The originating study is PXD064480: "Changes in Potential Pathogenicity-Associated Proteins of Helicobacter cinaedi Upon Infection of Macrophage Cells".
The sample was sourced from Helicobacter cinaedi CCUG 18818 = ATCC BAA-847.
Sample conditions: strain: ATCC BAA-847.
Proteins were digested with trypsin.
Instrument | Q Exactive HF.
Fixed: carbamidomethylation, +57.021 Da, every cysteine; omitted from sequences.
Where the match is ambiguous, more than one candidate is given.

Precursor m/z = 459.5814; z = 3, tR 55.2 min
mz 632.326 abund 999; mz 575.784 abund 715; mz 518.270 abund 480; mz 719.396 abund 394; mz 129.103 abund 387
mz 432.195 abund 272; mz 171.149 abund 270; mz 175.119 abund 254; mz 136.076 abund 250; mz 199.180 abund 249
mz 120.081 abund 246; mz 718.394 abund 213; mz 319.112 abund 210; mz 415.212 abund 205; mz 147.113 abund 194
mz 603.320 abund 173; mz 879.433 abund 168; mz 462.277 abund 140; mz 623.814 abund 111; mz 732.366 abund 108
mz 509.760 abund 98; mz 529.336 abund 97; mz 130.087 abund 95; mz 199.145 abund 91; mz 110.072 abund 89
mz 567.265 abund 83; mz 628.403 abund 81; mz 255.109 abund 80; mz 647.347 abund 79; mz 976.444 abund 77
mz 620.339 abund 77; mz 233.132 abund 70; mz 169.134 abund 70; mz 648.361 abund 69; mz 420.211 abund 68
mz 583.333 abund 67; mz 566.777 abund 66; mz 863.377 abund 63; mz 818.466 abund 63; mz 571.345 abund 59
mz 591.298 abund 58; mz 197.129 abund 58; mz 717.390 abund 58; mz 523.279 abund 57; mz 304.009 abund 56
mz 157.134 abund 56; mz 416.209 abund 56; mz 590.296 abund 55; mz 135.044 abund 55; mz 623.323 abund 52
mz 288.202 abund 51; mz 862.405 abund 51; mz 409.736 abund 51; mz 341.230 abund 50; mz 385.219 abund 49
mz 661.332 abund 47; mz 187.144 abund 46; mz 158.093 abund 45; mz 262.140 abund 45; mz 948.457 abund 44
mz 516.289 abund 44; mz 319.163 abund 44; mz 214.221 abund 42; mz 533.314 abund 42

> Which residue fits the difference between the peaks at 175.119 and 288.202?
Here the gap is 113.083, a match for leucine or isoleucine (L/I) with its residue mass of 113.084.

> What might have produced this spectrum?
IIDRFESNNLR 99%

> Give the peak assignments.
  120.081 immonium F
  158.093 y1-NH3
  175.119 y1
  199.180 a2
  288.202 y2
  385.219 y3-NH3
  509.760 y8-NH3++
  516.289 y4
  518.270 y8++
  566.777 y9-H2O++
  567.265 y9-NH3++
  575.784 y9++
  603.320 y5
  623.323 y10-H2O++
  623.814 y10-NH3++
  632.326 y10++
  732.366 y6
  862.405 y7-NH3
  879.433 y7

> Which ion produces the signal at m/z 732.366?
The annotation at m/z 732.366 is y6, which stands for the last 6 residues (ESNNLR), charge 1+.